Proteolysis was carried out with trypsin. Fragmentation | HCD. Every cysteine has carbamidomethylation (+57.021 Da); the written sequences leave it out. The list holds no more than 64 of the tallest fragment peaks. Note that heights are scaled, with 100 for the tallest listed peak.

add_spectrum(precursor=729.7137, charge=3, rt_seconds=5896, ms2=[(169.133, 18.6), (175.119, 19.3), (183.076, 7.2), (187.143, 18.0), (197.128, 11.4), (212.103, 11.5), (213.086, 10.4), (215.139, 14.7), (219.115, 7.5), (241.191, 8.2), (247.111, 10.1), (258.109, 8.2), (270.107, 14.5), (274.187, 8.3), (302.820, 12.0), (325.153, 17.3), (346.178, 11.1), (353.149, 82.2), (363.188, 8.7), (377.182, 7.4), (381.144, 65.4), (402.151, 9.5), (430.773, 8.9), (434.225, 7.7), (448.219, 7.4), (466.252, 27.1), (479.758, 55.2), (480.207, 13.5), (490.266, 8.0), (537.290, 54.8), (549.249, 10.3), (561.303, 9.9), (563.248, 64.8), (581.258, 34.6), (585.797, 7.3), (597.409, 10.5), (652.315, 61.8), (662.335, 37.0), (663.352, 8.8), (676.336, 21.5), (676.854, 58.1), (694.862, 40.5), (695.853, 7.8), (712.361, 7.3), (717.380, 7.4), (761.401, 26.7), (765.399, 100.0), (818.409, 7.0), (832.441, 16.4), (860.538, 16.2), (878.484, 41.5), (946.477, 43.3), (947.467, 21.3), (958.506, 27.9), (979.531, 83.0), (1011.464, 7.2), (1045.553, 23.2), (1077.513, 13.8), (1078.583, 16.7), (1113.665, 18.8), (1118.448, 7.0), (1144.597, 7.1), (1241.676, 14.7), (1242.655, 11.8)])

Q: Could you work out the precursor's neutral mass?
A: It is 2186.119 Da, since (m/z − 1.00728) × 3 gives that value.

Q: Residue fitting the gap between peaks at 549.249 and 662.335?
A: The residue mass of leucine or isoleucine (L/I) is 113.084, which matches the gap of 113.086.

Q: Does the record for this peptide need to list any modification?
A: Modifications to report: none.

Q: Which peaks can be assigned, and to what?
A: b3-H2O (212.10), b4 (377.18), y4 (434.23), b5 (448.22), y5 (549.25), b6 (561.30), y6 (662.34), y13-NH3^2 (676.85), y7 (761.40), b8 (818.41), y8 (832.44), y10 (1045.55)

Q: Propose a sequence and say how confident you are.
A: ASAFALQEQPVVNAVIDDATK
ID confidence: very strong

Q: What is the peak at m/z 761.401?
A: The annotation at m/z 761.401 is y7, which stands for the last 7 residues (VIDDATK), charge 1+.

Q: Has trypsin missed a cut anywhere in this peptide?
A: None.

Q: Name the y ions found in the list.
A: y4, y5, y6, y7, y8 and y10.